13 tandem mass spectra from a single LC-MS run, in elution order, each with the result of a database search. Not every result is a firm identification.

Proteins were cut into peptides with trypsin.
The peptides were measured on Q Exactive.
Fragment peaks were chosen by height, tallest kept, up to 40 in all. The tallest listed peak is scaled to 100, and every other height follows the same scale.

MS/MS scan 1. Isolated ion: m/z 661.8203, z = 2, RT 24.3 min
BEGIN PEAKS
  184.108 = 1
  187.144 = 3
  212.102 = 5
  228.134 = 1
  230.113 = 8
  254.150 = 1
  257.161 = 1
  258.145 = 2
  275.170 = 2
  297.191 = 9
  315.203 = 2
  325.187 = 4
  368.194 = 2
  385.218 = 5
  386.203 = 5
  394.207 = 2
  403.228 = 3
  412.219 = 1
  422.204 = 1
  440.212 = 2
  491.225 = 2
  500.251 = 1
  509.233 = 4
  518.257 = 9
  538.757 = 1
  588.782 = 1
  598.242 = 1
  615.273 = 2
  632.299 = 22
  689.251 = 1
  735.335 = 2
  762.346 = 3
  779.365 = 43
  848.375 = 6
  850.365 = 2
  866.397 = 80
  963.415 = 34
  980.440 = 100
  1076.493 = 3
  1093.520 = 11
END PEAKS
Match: AGTLNSFNDQQK (secure)
Identified fragments:
BEGIN PEAKS
  184.108 = 1 <?>
  187.144 = 3 <?>
  212.102 = 5 <b3-H2O>
  228.134 = 1 <int LN>
  230.113 = 8 <b3>
  254.150 = 1 <?>
  257.161 = 1 <y2-H2O>
  258.145 = 2 <y2-NH3>
  275.170 = 2 <y2>
  297.191 = 9 <?>
  315.203 = 2 <?>
  325.187 = 4 <b4-H2O>
  368.194 = 2 <?>
  385.218 = 5 <y3-H2O>
  386.203 = 5 <y3-NH3>
  394.207 = 2 <?>
  403.228 = 3 <y3>
  412.219 = 1 <?>
  422.204 = 1 <?>
  440.212 = 2 <b5-NH3>
  491.225 = 2 <?>
  500.251 = 1 <?>
  509.233 = 4 <?>
  518.257 = 9 <y4>
  538.757 = 1 <y9-NH3 2+>
  588.782 = 1 <y10-H2O 2+>
  598.242 = 1 <?>
  615.273 = 2 <y5-NH3>
  632.299 = 22 <y5>
  689.251 = 1 <?>
  735.335 = 2 <?>
  762.346 = 3 <y6-NH3>
  779.365 = 43 <y6>
  848.375 = 6 <?>
  850.365 = 2 <?>
  866.397 = 80 <y7>
  963.415 = 34 <y8-NH3>
  980.440 = 100 <y8>
  1076.493 = 3 <y9-NH3>
  1093.520 = 11 <y9>
END PEAKS

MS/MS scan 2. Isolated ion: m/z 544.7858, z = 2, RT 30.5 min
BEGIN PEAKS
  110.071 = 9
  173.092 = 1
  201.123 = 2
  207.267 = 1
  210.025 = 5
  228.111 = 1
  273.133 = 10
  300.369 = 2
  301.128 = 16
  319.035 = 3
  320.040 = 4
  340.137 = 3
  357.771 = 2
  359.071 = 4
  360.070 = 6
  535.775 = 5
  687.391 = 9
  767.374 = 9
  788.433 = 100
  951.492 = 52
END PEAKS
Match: HYTQVVWR (probable)
Identified fragments:
BEGIN PEAKS
  110.071 = 9 <imm H>
  173.092 = 1 <?>
  201.123 = 2 <?>
  207.267 = 1 <?>
  210.025 = 5 <?>
  228.111 = 1 <?>
  273.133 = 10 <a2>
  300.369 = 2 <?>
  301.128 = 16 <b2>
  319.035 = 3 <?>
  320.040 = 4 <?>
  340.137 = 3 <?>
  357.771 = 2 <?>
  359.071 = 4 <?>
  360.070 = 6 <?>
  535.775 = 5 <precursor-H2O 2+>
  687.391 = 9 <y5>
  767.374 = 9 <?>
  788.433 = 100 <y6>
  951.492 = 52 <y7>
END PEAKS

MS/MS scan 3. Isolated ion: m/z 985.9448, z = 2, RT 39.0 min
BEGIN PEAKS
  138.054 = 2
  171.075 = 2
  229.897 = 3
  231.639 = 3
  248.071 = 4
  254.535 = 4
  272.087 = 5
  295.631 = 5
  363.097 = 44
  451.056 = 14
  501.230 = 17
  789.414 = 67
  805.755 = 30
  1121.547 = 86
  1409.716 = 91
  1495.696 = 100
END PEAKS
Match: SC[Carbamidomethyl]DISSTVNSMSAGNDVVK (probable)
Identified fragments:
BEGIN PEAKS
  138.054 = 2 <?>
  171.075 = 2 <?>
  229.897 = 3 <?>
  231.639 = 3 <?>
  248.071 = 4 <b2>
  254.535 = 4 <?>
  272.087 = 5 <?>
  295.631 = 5 <?>
  363.097 = 44 <b3>
  451.056 = 14 <?>
  501.230 = 17 <?>
  789.414 = 67 <y8>
  805.755 = 30 <?>
  1121.547 = 86 <y11>
  1409.716 = 91 <?>
  1495.696 = 100 <y15>
END PEAKS

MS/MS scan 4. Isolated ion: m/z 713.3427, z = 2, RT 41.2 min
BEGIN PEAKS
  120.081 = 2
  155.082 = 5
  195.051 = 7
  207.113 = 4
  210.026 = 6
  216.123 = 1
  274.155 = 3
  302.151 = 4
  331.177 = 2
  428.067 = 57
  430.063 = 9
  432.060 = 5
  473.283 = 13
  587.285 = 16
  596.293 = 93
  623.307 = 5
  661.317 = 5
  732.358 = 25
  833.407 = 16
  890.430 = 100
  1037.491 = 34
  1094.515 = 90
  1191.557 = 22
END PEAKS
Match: SFPGFGTSGDINAR (secure)
Identified fragments:
BEGIN PEAKS
  120.081 = 2 <imm F>
  155.082 = 5 <int PG>
  195.051 = 7 <?>
  207.113 = 4 <a2>
  210.026 = 6 <?>
  216.123 = 1 <?>
  274.155 = 3 <?>
  302.151 = 4 <int FPG>
  331.177 = 2 <?>
  428.067 = 57 <?>
  430.063 = 9 <?>
  432.060 = 5 <?>
  473.283 = 13 <y4>
  587.285 = 16 <y12-H2O 2+>
  596.293 = 93 <y12 2+>
  623.307 = 5 <?>
  661.317 = 5 <y13-NH3 2+>
  732.358 = 25 <y7>
  833.407 = 16 <y8>
  890.430 = 100 <y9>
  1037.491 = 34 <y10>
  1094.515 = 90 <y11>
  1191.557 = 22 <y12>
END PEAKS

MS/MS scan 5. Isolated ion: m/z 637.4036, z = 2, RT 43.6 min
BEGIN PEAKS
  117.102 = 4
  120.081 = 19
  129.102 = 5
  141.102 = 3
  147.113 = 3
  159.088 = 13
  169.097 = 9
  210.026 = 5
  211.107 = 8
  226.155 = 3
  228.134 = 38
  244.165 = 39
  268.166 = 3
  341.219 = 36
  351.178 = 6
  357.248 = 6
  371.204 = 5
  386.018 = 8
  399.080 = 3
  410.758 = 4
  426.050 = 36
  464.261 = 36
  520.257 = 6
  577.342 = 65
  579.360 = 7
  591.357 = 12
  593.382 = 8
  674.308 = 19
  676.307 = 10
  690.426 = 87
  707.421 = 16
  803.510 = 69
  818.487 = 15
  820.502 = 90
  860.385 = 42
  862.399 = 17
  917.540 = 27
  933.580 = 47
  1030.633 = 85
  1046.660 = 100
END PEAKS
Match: VQLILNHVIPK (secure)
Identified fragments:
BEGIN PEAKS
  117.102 = 4 <?>
  120.081 = 19 <?>
  129.102 = 5 <y1-H2O>
  141.102 = 3 <?>
  147.113 = 3 <y1>
  159.088 = 13 <?>
  169.097 = 9 <?>
  210.026 = 5 <?>
  211.107 = 8 <b2-NH3>
  226.155 = 3 <y2-H2O>
  228.134 = 38 <b2>
  244.165 = 39 <y2>
  268.166 = 3 <?>
  341.219 = 36 <b3>
  351.178 = 6 <int NHV>
  357.248 = 6 <y3>
  371.204 = 5 <?>
  386.018 = 8 <?>
  399.080 = 3 <?>
  410.758 = 4 <y7 2+>
  426.050 = 36 <?>
  464.261 = 36 <int LNHV>
  520.257 = 6 <?>
  577.342 = 65 <?>
  579.360 = 7 <y10-NH3 2+>
  591.357 = 12 <?>
  593.382 = 8 <y5>
  674.308 = 19 <?>
  676.307 = 10 <?>
  690.426 = 87 <?>
  707.421 = 16 <y6>
  803.510 = 69 <?>
  818.487 = 15 <b7>
  820.502 = 90 <y7>
  860.385 = 42 <?>
  862.399 = 17 <?>
  917.540 = 27 <b8>
  933.580 = 47 <y8>
  1030.633 = 85 <b9>
  1046.660 = 100 <y9>
END PEAKS

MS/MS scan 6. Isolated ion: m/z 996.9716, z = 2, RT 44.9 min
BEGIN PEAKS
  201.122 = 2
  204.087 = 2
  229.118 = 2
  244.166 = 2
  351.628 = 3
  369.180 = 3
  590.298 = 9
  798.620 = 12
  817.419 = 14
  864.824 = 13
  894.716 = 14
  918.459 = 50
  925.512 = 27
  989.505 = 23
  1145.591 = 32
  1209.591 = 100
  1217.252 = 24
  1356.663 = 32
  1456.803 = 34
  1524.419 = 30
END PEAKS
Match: VESASYFGYATGVAAGM[Oxidation]APK (probable)
Identified fragments:
BEGIN PEAKS
  201.122 = 2 <a2>
  204.087 = 2 <?>
  229.118 = 2 <b2>
  244.166 = 2 <y2>
  351.628 = 3 <?>
  369.180 = 3 <b4-H2O>
  590.298 = 9 <y6>
  798.620 = 12 <?>
  817.419 = 14 <y9>
  864.824 = 13 <?>
  894.716 = 14 <?>
  918.459 = 50 <y10>
  925.512 = 27 <y11-CH4SO>
  989.505 = 23 <y11>
  1145.591 = 32 <y13-CH4SO>
  1209.591 = 100 <y13>
  1217.252 = 24 <?>
  1356.663 = 32 <y14>
  1456.803 = 34 <?>
  1524.419 = 30 <?>
END PEAKS

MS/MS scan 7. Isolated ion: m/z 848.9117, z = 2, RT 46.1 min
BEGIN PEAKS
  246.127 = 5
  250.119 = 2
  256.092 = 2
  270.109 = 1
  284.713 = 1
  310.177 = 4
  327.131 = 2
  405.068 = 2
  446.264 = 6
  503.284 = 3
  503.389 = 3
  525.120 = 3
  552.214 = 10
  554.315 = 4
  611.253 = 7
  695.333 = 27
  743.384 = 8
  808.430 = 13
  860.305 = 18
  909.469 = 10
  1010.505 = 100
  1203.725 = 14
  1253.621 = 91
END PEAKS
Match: VGESAGWTTIGNVDYK (probable)
Identified fragments:
BEGIN PEAKS
  246.127 = 5 <?>
  250.119 = 2 <?>
  256.092 = 2 <?>
  270.109 = 1 <?>
  284.713 = 1 <?>
  310.177 = 4 <y2>
  327.131 = 2 <?>
  405.068 = 2 <?>
  446.264 = 6 <?>
  503.284 = 3 <?>
  503.389 = 3 <?>
  525.120 = 3 <?>
  552.214 = 10 <?>
  554.315 = 4 <?>
  611.253 = 7 <?>
  695.333 = 27 <y6>
  743.384 = 8 <?>
  808.430 = 13 <y7>
  860.305 = 18 <?>
  909.469 = 10 <y8>
  1010.505 = 100 <y9>
  1203.725 = 14 <?>
  1253.621 = 91 <y11>
END PEAKS

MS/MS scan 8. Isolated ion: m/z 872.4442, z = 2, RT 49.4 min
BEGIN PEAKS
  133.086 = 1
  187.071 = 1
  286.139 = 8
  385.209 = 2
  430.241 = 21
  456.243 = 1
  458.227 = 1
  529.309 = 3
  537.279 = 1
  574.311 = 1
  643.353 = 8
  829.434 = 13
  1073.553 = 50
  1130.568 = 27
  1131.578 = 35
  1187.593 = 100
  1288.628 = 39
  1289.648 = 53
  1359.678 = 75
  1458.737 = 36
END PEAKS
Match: DAVVATGGPFWNVPTGR (secure)
Identified fragments:
BEGIN PEAKS
  133.086 = 1 <?>
  187.071 = 1 <b2>
  286.139 = 8 <b3>
  385.209 = 2 <b4>
  430.241 = 21 <y4>
  456.243 = 1 <b5>
  458.227 = 1 <?>
  529.309 = 3 <y5>
  537.279 = 1 <y9 2+>
  574.311 = 1 <?>
  643.353 = 8 <y6>
  829.434 = 13 <y7>
  1073.553 = 50 <y9>
  1130.568 = 27 <y10>
  1131.578 = 35 <y10 13C>
  1187.593 = 100 <y11>
  1288.628 = 39 <y12>
  1289.648 = 53 <?>
  1359.678 = 75 <y13>
  1458.737 = 36 <y14>
END PEAKS

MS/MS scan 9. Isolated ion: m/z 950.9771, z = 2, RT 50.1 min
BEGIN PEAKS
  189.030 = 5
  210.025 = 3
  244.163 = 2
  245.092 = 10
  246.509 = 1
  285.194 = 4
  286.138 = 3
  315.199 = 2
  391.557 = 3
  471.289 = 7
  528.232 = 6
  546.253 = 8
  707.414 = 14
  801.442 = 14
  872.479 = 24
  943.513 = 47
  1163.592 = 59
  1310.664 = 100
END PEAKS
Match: VEGASFFGYAAGTATGVAPK (probable)
Identified fragments:
BEGIN PEAKS
  189.030 = 5 <?>
  210.025 = 3 <?>
  244.163 = 2 <y2>
  245.092 = 10 <?>
  246.509 = 1 <?>
  285.194 = 4 <?>
  286.138 = 3 <b3>
  315.199 = 2 <y3>
  391.557 = 3 <?>
  471.289 = 7 <y5>
  528.232 = 6 <?>
  546.253 = 8 <?>
  707.414 = 14 <?>
  801.442 = 14 <y9>
  872.479 = 24 <y10>
  943.513 = 47 <y11>
  1163.592 = 59 <y13>
  1310.664 = 100 <y14>
END PEAKS

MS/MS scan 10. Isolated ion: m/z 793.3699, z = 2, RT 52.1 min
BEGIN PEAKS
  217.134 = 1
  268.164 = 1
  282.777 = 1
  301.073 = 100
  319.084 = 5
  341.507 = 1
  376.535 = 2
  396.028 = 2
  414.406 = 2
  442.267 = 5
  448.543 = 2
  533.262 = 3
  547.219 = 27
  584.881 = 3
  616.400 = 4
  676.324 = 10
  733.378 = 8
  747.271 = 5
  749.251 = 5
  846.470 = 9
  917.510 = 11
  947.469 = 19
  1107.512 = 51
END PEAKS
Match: SFPFC[Carbamidomethyl]DVSLGVSDR (probable)
Identified fragments:
BEGIN PEAKS
  217.134 = 1 <?>
  268.164 = 1 <?>
  282.777 = 1 <?>
  301.073 = 100 <?>
  319.084 = 5 <?>
  341.507 = 1 <?>
  376.535 = 2 <?>
  396.028 = 2 <?>
  414.406 = 2 <?>
  442.267 = 5 <?>
  448.543 = 2 <?>
  533.262 = 3 <y5>
  547.219 = 27 <?>
  584.881 = 3 <?>
  616.400 = 4 <?>
  676.324 = 10 <y12 2+>
  733.378 = 8 <y7>
  747.271 = 5 <?>
  749.251 = 5 <?>
  846.470 = 9 <?>
  917.510 = 11 <?>
  947.469 = 19 <y9>
  1107.512 = 51 <y10>
END PEAKS

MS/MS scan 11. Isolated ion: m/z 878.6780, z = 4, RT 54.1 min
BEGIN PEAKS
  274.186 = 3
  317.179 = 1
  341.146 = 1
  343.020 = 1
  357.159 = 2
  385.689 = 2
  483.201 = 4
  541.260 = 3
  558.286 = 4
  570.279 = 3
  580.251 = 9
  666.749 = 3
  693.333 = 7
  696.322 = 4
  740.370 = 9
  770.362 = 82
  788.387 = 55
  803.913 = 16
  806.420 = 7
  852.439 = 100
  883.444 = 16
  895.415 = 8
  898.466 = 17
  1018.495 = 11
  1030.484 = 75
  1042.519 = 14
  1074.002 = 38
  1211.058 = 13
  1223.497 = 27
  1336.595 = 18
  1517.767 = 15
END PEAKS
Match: KYPWTC[Carbamidomethyl]TDIEGITSGVQPPPC[Carbamidomethyl]QLLPDQGPEK (uncertain)
Identified fragments:
BEGIN PEAKS
  274.186 = 3 <?>
  317.179 = 1 <?>
  341.146 = 1 <int PDQ>
  343.020 = 1 <?>
  357.159 = 2 <?>
  385.689 = 2 <y7 2+>
  483.201 = 4 <int PPC[Carbamidomethyl]Q>
  541.260 = 3 <y5-NH3>
  558.286 = 4 <y5>
  570.279 = 3 <?>
  580.251 = 9 <int PPPC[Carbamidomethyl]Q>
  666.749 = 3 <?>
  693.333 = 7 <int PPPC[Carbamidomethyl]QL>
  696.322 = 4 <?>
  740.370 = 9 <?>
  770.362 = 82 <y7>
  788.387 = 55 <y14 2+>
  803.913 = 16 <?>
  806.420 = 7 <?>
  852.439 = 100 <y15 2+>
  883.444 = 16 <y8>
  895.415 = 8 <?>
  898.466 = 17 <?>
  1018.495 = 11 <?>
  1030.484 = 75 <?>
  1042.519 = 14 <?>
  1074.002 = 38 <?>
  1211.058 = 13 <?>
  1223.497 = 27 <?>
  1336.595 = 18 <?>
  1517.767 = 15 <?>
END PEAKS

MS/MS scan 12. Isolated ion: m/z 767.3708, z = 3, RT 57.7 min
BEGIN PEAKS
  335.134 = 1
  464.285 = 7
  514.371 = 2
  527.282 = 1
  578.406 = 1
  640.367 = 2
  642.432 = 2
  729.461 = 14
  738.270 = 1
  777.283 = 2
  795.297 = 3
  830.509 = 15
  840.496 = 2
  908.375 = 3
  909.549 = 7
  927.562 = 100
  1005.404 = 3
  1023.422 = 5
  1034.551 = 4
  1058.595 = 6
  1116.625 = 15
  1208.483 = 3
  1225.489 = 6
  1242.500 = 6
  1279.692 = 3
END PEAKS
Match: SGWDEYGINYGMPTSQLIIR (probable)
Identified fragments:
BEGIN PEAKS
  335.134 = 1 <int NYG>
  464.285 = 7 <y8 2+>
  514.371 = 2 <y4>
  527.282 = 1 <int PTSQL>
  578.406 = 1 <?>
  640.367 = 2 <int PTSQLI>
  642.432 = 2 <y5>
  729.461 = 14 <y6>
  738.270 = 1 <b6>
  777.283 = 2 <b7-H2O>
  795.297 = 3 <b7>
  830.509 = 15 <y7>
  840.496 = 2 <?>
  908.375 = 3 <b8>
  909.549 = 7 <y8-H2O>
  927.562 = 100 <y8>
  1005.404 = 3 <b9-NH3>
  1023.422 = 5 <?>
  1034.551 = 4 <?>
  1058.595 = 6 <y9>
  1116.625 = 15 <?>
  1208.483 = 3 <?>
  1225.489 = 6 <b11-NH3>
  1242.500 = 6 <b11>
  1279.692 = 3 <?>
END PEAKS

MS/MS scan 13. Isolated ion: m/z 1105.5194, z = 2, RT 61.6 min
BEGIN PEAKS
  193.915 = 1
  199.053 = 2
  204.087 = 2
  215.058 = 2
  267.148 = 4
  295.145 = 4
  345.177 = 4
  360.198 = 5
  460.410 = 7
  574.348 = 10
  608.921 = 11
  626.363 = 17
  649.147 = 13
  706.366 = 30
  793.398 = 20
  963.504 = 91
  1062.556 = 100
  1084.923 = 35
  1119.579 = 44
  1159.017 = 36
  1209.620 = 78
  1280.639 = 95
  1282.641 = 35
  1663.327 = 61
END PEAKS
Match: FFSQGYEAAFGAIDETIESK (uncertain)
Identified fragments:
BEGIN PEAKS
  193.915 = 1 <?>
  199.053 = 2 <?>
  204.087 = 2 <?>
  215.058 = 2 <?>
  267.148 = 4 <a2>
  295.145 = 4 <b2>
  345.177 = 4 <y3-H2O>
  360.198 = 5 <?>
  460.410 = 7 <?>
  574.348 = 10 <?>
  608.921 = 11 <?>
  626.363 = 17 <?>
  649.147 = 13 <?>
  706.366 = 30 <y6>
  793.398 = 20 <?>
  963.504 = 91 <?>
  1062.556 = 100 <?>
  1084.923 = 35 <?>
  1119.579 = 44 <?>
  1159.017 = 36 <?>
  1209.620 = 78 <y11>
  1280.639 = 95 <y12>
  1282.641 = 35 <?>
  1663.327 = 61 <?>
END PEAKS